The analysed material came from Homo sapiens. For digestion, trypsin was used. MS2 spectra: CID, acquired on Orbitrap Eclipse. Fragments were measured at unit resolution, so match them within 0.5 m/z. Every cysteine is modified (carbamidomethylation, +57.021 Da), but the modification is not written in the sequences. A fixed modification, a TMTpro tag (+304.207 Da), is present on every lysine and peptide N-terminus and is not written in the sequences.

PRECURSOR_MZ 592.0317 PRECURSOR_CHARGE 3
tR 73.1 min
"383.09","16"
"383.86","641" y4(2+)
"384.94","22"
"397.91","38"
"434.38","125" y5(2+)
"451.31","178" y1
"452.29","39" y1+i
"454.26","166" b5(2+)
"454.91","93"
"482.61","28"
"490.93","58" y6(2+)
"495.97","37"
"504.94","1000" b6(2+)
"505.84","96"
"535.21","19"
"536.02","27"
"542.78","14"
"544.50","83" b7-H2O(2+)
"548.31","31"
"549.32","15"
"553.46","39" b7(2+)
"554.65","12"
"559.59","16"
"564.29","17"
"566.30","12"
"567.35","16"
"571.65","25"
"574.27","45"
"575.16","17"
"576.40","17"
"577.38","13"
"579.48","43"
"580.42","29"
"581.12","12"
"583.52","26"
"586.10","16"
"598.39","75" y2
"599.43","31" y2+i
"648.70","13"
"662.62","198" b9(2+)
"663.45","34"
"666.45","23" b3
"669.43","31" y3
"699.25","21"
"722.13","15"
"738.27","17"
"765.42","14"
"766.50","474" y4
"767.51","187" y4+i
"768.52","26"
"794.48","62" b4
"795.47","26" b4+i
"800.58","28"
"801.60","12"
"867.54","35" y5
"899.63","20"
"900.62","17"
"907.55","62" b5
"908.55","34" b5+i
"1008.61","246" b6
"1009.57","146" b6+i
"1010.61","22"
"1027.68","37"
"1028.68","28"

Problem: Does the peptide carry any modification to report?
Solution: Negative.

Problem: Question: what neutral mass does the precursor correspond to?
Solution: With 1.00728 as the proton mass, (m/z − 1.00728) × 3 = 1773.073 Da.

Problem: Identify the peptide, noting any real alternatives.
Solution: YVVQITPAFK
Est. probability: 0.99
Lower-ranked matches: n/a

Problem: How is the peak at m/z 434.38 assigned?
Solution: Identity of m/z 434.38: y5(2+) - the last 5 residues (TPAFK), charge 2+.

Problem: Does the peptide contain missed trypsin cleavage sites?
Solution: None present.

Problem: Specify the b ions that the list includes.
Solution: b3, b4, b5, b6, b7 and b9.

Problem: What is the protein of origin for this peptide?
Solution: Putative nucleotidyltransferase MAB21L1 (MAB21L1, Q13394), residues 166 to 175 (other genes whose proteins hold it: 1).